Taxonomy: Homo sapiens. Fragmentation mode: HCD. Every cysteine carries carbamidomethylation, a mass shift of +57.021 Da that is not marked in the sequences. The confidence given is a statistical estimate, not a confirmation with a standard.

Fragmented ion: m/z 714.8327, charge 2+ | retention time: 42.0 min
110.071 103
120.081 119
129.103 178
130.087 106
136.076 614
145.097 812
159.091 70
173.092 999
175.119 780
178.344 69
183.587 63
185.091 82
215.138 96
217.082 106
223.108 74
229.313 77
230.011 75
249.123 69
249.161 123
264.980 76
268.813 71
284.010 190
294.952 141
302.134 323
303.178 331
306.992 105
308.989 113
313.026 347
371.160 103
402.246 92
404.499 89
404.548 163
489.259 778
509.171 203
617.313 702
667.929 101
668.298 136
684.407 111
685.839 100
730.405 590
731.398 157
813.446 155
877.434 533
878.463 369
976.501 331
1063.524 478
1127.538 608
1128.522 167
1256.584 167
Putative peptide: TAESYM[Oxidation]LQWQR, probability 0.99
Mods: oxidation on M6 | Calculated mass: 1427.6503 Da | Explained intensity: 63% | Backbone bonds with an ion: 8 of 10 | Source protein: Protein FAN (NSMAF, Q92636) | Precursor neutral mass: 1427.651 Da | Order not fixed by the main ion series: T1-A2, S4-Y5
What each peak is: imm Y = 136.076, a2+ = 145.097, imm W = 159.091, b2+ = 173.092, y1+ = 175.119, ES internal = 217.082, b3+ = 302.134, y2+ = 303.178, b4-H2O+ = 371.160, y3+ = 489.259, y4+ = 617.313, y5+ = 730.405, y6+ = 877.434, y7-CH4SO+ = 976.501, y8+ = 1127.538, y9+ = 1256.584